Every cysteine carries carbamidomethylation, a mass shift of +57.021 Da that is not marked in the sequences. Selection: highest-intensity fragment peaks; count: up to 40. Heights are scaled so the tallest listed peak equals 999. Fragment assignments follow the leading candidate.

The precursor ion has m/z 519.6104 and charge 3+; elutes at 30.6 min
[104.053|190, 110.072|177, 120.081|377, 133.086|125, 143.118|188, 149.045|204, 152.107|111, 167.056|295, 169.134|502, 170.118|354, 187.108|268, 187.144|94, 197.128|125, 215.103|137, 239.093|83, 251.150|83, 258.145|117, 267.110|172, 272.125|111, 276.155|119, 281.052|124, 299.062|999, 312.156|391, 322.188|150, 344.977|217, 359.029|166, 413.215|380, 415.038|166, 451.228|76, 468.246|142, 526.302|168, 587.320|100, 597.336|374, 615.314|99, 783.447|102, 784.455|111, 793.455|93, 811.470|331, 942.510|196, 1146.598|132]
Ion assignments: 276.155 -> y2; 413.215 -> y3; 526.302 -> y4; 597.336 -> y5; 811.470 -> y6; 942.510 -> y7; 1146.598 -> y9; 197.128 -> b2; 312.156 -> b3; 468.246 -> b5; 615.314 -> b6; 258.145 -> y2-H2O; 793.455 -> y6-H2O; 169.134 -> a2; 587.320 -> a6; 187.108 -> int(VD-CO); 215.103 -> int(VD); 251.150 -> int(LH); 267.110 -> int(HE); 272.125 -> int(DVG); 322.188 -> int(ALH); 451.228 -> int(ALHE); 104.053 -> imm M; 110.072 -> imm H; 120.081 -> imm F
Top hit: PVDVGFMK[+86.0368]ALHEK (fairly high)
Mods: hydroxyisobutyrylation on K8
Elemental formula: C71H113N17O20S
Monoisotopic mass: 1555.8068 Da
Error: +1.6 ppm
Explained intensity: 60%
Observed mass: 1555.809 Da

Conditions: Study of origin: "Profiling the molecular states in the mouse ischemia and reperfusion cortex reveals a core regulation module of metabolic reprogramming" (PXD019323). The biological material was derived from Mus musculus. Proteins were subjected to digestion with trypsin. Instrument used: Q Exactive Plus. Fragmentation used: HCD.